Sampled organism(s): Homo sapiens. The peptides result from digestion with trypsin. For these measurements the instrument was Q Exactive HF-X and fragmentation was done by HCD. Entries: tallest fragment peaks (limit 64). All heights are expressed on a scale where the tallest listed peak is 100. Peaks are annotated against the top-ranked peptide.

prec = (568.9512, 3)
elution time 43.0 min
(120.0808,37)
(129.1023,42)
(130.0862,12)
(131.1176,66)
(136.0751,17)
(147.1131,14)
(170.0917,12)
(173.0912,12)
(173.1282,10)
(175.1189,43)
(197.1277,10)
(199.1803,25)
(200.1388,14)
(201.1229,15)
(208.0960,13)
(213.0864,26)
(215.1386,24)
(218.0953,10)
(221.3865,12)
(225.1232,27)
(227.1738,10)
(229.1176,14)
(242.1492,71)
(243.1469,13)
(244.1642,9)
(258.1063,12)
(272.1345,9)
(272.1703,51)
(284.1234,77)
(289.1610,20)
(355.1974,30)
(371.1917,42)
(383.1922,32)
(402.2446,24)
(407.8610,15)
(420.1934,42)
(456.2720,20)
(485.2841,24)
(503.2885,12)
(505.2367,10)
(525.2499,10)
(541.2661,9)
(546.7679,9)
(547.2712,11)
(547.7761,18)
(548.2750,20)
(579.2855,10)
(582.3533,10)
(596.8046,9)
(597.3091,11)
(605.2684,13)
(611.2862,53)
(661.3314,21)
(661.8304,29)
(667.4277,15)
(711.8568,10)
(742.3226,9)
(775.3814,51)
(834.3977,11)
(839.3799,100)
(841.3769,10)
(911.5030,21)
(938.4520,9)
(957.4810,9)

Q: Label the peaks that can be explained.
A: {"y1 +R": 175.1189, "y2 +P": 272.1703, "y5 +GEM(+15.99)": 605.2684, "y6 +H": 742.3226, "y7 +P": 839.3799, "y7++": 420.1934, "y8 +V": 938.4520, "y11++ +PDA": 611.2862, "b2 +LQ": 242.1492, "b3 +E": 371.1917, "y7-CH4SO": 775.3814, "y11-CH4SO++": 579.2855, "b2-NH3": 225.1232, "internal-PDA": 284.1234, "internal-PDAV": 383.1922}

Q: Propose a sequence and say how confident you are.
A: LQELPDAVPHGEM(+15.99)PR
Confidence: 99%
Not ruled out: none close